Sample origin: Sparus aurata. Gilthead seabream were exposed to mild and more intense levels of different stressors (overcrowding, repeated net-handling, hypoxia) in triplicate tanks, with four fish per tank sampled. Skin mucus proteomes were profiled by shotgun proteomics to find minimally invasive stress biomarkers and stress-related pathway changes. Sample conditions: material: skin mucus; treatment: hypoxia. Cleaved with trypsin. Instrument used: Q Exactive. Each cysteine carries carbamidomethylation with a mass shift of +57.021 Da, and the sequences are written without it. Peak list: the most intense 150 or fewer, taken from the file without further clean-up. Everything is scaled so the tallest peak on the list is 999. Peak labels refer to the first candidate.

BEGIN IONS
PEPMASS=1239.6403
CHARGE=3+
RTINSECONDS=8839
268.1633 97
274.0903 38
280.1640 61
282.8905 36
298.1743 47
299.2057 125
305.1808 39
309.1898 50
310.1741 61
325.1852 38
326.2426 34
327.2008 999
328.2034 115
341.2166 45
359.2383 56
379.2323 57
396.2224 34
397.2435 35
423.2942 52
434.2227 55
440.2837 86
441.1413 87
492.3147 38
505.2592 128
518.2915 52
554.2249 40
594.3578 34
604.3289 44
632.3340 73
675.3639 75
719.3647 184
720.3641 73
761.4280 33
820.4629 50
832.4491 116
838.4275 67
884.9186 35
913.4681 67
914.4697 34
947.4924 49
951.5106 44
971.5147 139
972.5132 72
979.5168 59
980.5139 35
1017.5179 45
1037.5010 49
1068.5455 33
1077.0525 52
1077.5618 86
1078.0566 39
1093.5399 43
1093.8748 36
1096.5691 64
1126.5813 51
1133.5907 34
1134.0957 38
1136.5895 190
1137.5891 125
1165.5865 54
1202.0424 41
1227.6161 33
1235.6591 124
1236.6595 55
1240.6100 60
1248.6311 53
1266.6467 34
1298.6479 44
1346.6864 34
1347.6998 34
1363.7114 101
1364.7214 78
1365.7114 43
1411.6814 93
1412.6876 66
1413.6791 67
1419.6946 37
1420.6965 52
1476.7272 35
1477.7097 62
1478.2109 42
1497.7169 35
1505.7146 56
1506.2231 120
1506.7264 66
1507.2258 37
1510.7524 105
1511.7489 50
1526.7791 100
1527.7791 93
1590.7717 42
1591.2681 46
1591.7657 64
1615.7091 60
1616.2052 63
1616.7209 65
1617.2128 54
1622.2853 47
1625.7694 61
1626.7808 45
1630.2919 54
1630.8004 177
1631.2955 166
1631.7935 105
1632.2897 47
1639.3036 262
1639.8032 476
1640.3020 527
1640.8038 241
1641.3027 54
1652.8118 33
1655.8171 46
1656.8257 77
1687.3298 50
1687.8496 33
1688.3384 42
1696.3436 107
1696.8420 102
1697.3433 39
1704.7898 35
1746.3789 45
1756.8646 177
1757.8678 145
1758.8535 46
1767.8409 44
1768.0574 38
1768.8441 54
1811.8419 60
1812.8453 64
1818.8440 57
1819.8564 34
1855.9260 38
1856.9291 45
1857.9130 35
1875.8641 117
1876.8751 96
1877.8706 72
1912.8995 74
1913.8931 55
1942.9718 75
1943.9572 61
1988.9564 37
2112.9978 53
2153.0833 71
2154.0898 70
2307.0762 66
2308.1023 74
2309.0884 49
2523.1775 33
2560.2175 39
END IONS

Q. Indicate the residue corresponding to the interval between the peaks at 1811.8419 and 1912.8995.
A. A residue mass of 101.0477, that of threonine (T), matches the observed gap of 101.0576.

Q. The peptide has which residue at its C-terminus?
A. Lysine, K.

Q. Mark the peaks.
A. 518.29: y5 | 632.33: y6 | 719.36: y7 | 832.45: y8 | 979.52: y9 | 1126.58: y10 | 1411.68: y13 | 1510.75: y14 | 1625.77: y15 | 1811.84: y17 | 1912.90: y18 | 2113.00: y20 | 2307.08: y22 | 1505.71: y29^2+ | 1590.77: y31^2+ | 1639.30: y32^2+ | 327.20: b3 | 440.28: b4 | 594.36: b6 | 1630.29: y32-H2O^2+ | 1630.80: y32-NH3^2+ | 1687.33: y33-NH3^2+ | 309.19: b3-H2O | 310.17: b3-NH3 | 299.21: a3 | 268.16: int. LPG | 325.19: int. PGIG | 326.24: int. LVL | 396.22: int. PGIGA | 423.29: int. LVLP | 328.20: b3 isotope | 720.36: y7 isotope | 980.51: y9 isotope | 1412.69: y13 isotope | 1413.68: y13 2nd isotope | 1506.22: y29^2+ isotope | 1506.73: y29^2+ 2nd isotope | 1507.23: y29^2+ 3rd isotope | 1511.75: y14 isotope | 1591.27: y31^2+ isotope | 1591.77: y31^2+ 2nd isotope | 1626.78: y15 isotope | 1631.30: y32-NH3^2+ isotope | 1631.79: y32-NH3^2+ 2nd isotope | 1632.29: y32-NH3^2+ 3rd isotope | 1639.80: y32^2+ isotope | 1640.30: y32^2+ 2nd isotope | 1640.80: y32^2+ 3rd isotope | 1812.85: y17 isotope | 1913.89: y18 isotope

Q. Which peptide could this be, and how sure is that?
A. NLVLPGIGAFTIVDGHTVTGEDVGNNFFLSNNSIGK (confidence 99%)

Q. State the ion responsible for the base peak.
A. m/z 327.2008 is due to b3, that is, the first 3 residues (NLV), charge 1+.

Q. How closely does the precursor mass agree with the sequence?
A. By calculation the m/z is 1239.6355, which means an error of +3.9 ppm.